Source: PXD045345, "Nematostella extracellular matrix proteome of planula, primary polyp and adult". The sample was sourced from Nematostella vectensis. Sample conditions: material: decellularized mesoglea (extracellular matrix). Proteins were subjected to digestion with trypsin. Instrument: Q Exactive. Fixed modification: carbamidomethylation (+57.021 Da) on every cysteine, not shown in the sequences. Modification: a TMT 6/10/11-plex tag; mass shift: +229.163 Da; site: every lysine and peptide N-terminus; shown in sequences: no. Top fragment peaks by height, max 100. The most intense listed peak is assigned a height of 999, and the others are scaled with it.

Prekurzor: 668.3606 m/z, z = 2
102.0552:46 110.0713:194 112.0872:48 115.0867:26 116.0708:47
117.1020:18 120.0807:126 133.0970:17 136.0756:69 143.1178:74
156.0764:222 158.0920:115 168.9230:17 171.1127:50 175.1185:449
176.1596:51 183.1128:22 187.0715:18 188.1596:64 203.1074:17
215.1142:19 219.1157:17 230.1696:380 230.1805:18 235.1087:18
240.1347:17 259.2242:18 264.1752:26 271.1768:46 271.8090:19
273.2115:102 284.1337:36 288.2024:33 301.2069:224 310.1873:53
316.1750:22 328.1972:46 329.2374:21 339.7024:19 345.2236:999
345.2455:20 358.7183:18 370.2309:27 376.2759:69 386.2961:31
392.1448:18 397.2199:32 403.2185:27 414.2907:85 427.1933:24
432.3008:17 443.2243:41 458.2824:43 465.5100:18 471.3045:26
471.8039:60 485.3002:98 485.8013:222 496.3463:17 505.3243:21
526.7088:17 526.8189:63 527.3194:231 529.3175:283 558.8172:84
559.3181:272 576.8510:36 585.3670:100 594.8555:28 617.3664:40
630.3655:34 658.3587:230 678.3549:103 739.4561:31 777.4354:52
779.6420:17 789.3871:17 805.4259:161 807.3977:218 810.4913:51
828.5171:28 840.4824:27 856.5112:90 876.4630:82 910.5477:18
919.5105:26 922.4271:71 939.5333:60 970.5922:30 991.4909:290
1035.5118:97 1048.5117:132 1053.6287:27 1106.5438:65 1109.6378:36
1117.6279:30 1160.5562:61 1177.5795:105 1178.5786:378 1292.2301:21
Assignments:
| m/z | ion |
|---|---|
| 175.1185 | y1 |
| 288.2024 | y2 |
| 345.2236 | y3 |
| 678.3549 | y6 |
| 807.3977 | y7 |
| 922.4271 | y8 |
| 1035.5118 | y9 |
| 301.2069 | b1 |
| 414.2907 | b2 |
| 529.3175 | b3 |
| 658.3587 | b4 |
| 805.4259 | b5 |
| 876.4630 | b6 |
| 991.4909 | b7 |
| 1048.5117 | b8 |
| 158.0920 | y1-17 |
| 271.1768 | y2-17 |
| 328.1972 | y3-17 |
| 443.2243 | y4-17 |
| 789.3871 | y7-18 |
| 273.2115 | a1 |
| 386.2961 | a2 |
| 630.3655 | a4 |
| 777.4354 | a5 |
| 143.1178 | internal GI-28 |
| 171.1127 | internal GI |
| 187.0715 | internal AD |
| 392.1448 | internal DEF |
| 102.0552 | imm E |
| 112.0872 | imm R-17 |
| 120.0807 | imm F |
| 230.1696 | cleaved tag |
Matches:
- ALDEFADGIR	secure, 99%
Modifications: only the fixed ones; Formula: C56[13C]4H95N14[15N]O19; Precursor error: +2.5 ppm; Matched intensity: 55%; Bond coverage: 9 of 9